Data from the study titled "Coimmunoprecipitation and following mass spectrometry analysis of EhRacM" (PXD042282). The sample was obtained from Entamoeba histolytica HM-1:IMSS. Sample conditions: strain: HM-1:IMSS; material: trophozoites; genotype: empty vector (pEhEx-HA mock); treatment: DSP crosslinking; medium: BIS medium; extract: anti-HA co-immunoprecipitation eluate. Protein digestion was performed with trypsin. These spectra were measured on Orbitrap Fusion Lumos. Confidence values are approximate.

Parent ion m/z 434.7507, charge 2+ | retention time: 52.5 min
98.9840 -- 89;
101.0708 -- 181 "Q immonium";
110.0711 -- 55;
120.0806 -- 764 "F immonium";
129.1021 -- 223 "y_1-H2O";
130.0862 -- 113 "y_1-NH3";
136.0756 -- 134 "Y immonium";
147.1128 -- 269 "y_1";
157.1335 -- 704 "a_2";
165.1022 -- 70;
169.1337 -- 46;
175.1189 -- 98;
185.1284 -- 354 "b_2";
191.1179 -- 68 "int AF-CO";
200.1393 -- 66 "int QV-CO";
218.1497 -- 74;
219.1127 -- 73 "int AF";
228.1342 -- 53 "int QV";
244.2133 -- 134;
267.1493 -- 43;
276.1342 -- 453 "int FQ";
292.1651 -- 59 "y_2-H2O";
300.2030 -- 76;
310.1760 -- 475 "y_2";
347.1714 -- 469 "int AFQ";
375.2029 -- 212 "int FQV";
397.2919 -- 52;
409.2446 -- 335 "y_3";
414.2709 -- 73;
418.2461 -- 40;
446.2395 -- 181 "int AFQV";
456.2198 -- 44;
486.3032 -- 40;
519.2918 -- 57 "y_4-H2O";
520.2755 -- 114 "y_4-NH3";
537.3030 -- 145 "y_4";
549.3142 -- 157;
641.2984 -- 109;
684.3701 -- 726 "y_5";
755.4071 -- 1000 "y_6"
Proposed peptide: IAFQVYK, very strong
Mods: none
Molecular formula: C43H65N9O10
Calculated mass: 867.4854 Da
Precursor mass error: +1.6 ppm
Explained intensity: 86%
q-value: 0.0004
Precursor neutral mass: 867.487 Da